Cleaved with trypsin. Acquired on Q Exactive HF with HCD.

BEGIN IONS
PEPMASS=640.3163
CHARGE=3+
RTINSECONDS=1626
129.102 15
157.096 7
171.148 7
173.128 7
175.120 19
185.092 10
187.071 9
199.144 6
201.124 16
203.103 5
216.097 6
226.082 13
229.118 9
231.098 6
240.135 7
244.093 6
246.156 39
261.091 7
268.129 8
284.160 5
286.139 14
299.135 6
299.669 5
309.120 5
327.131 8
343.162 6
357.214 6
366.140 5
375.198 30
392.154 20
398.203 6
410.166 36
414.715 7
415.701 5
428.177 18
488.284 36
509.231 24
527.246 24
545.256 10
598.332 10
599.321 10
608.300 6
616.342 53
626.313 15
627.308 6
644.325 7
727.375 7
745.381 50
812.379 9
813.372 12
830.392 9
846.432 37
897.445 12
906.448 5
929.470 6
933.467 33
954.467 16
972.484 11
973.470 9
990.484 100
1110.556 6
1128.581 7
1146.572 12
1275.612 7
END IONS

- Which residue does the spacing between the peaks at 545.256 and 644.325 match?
  The match is valine (V): gap 99.069, residue mass 99.068.

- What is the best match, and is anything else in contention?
  ENTTVVEGVGSTEQIEAR [99%]

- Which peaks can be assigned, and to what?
  - 129.102: int. GV-CO
- 157.096: int. GV
- 171.148: int. VV-CO
- 173.128: int. TV-CO
- 175.120: y1
- 185.092: int. TT-H2O
- 187.071: int. EG
- 199.144: int. VV
- 201.124: int. TV
- 203.103: int. TT
- 216.097: a2
- 226.082: b2-H2O
- 229.118: int. VE
- 231.098: int. TE
- 244.093: b2
- 246.156: y2
- 268.129: int. VEG-H2O
- 286.139: int. VEG
- 299.669: y5-H2O^2
- 327.131: b3-H2O
- 343.162: int. EGVG
- 375.198: y3
- 414.715: y7-H2O^2
- 428.177: b4-H2O
- 488.284: y4
- 527.246: b5-H2O
- 545.256: b5
- 598.332: y5-H2O
- 599.321: y5-NH3
- 616.342: y5
- 626.313: b6-H2O
- 644.325: b6
- 727.375: y6-H2O
- 745.381: y6
- 812.379: b8-H2O
- 830.392: b8
- 846.432: y7
- 933.467: y8
- 972.484: y9-H2O
- 990.484: y9
- 1146.572: y11
- 1275.612: y12

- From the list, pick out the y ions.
  y1, y2, y3, y4, y5, y6, y7, y8, y9, y11 and y12.

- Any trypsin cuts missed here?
  No missed cleavages.